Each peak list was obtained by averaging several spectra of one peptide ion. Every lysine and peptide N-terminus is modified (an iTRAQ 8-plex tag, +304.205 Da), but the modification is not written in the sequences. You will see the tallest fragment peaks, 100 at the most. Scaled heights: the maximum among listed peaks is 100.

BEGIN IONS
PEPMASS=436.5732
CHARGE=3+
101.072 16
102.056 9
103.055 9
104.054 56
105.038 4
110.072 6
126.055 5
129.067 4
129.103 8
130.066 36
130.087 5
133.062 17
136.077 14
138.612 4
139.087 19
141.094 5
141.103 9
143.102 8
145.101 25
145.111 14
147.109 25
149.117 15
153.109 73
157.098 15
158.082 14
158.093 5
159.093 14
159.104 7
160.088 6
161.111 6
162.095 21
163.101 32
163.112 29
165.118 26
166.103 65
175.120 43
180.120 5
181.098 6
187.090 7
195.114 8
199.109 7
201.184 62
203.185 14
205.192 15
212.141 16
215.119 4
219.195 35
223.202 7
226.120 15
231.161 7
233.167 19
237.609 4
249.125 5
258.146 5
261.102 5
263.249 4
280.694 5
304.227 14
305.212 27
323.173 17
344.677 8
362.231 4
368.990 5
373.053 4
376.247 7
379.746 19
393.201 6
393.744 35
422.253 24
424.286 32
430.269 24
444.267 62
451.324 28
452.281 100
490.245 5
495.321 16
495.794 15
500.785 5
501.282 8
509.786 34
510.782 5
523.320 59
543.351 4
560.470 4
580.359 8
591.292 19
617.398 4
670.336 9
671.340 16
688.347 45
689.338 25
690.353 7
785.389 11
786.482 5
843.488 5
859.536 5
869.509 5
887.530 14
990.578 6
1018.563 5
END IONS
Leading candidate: FAPPTWER
Conf.: very high, 99%
Other possibilities: -
Chemical formula: C55[13C]7H90N15[15N]O15 | Organism: Escherichia coli | Order not shown by the fragments: W6-E7
Peak annotations: {"immonium E": 102.056, "y1-NH3": 158.093, "immonium W": 159.093, "y1": 175.120, "intact tag": 305.212, "y5++": 344.677, "y6++": 393.201, "a1": 424.286, "b1": 452.281, "y3": 490.245, "a2": 495.321, "b2": 523.320, "y4": 591.292, "y5-H2O": 670.336, "y5": 688.347, "y5 isotope": 689.338, "y5 2nd isotope": 690.353, "y6": 785.389}

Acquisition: Species of origin: Escherichia coli. Precursor fragmentation: HCD.